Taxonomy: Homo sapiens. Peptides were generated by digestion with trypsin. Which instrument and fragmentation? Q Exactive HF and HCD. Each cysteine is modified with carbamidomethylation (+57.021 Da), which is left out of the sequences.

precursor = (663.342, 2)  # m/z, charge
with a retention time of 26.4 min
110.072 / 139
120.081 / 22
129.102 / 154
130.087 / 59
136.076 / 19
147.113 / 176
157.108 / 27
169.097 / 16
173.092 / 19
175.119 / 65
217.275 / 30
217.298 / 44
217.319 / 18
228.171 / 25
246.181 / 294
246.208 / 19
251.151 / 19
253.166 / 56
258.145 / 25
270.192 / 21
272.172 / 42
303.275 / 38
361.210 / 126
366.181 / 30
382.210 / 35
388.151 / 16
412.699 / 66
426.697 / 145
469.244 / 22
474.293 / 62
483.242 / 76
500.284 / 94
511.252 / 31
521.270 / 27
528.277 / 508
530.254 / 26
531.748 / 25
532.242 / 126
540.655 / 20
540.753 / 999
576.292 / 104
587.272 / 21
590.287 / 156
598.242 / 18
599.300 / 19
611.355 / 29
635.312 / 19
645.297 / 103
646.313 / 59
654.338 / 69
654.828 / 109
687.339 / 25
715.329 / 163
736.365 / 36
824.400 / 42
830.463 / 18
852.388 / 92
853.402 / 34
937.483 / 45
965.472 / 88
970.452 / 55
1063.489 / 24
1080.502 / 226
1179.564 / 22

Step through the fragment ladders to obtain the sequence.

The neutral mass calculated from the precursor m/z 663.342 and charge 2+ is 1324.669 Da.

Stepping through the y ions from the C-terminus, beginning from water plus a proton (19.018):
y1 147.113: +128.095 = K
y2 246.181: +99.068 = V
y3 361.210: +115.029 = D
y4 474.293: +113.083 = L/I
y5 611.355: +137.062 = H
Taking the last y ion from MH+ leaves 714.32 = an open gap

b series | from N-terminus | start H+ (1.007):
b(n) 530.254: +529.247 = an open gap
b(n) 587.272: +57.018 = G
b(n) 715.329: +128.057 = Q
b(n) 852.388: +137.059 = H
b(n) 965.472: +113.084 = L/I
b(n) 1080.502: +115.030 = D
b(n) 1179.564: +99.062 = V
Remaining mass between the last b ion and MH+ - H2O: 128.10 = K

These singly charged ions give only part of the sequence: (529.247 Da)GQHLDVK. Mass does not tell L from I, so L stands for either.

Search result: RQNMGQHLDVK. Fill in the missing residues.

The gap of 529.247 is RQNM, calculated 529.243.
The peptide's calculated mass is 1324.667 Da.

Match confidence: almost certain, 99%
Assignments:
110.072: imm(H)
129.102: y1-18
130.087: y1-17
147.113: y1
228.171: y2-18
246.181: y2
251.151: int. HL
361.210: y3
426.697: b7(2+)
474.293: y4
483.242: b8(2+)
530.254: b4
531.748: b9-18(2+)
532.242: b9-17(2+)
540.753: b9(2+)
576.292: y10-18(2+)
587.272: b5
590.287: b10(2+)
611.355: y5
654.338: parent-18(2+)
654.828: parent-17(2+)
687.339: a6
715.329: b6
824.400: a7
852.388: b7
937.483: a8
965.472: b8
1080.502: b9
1179.564: b10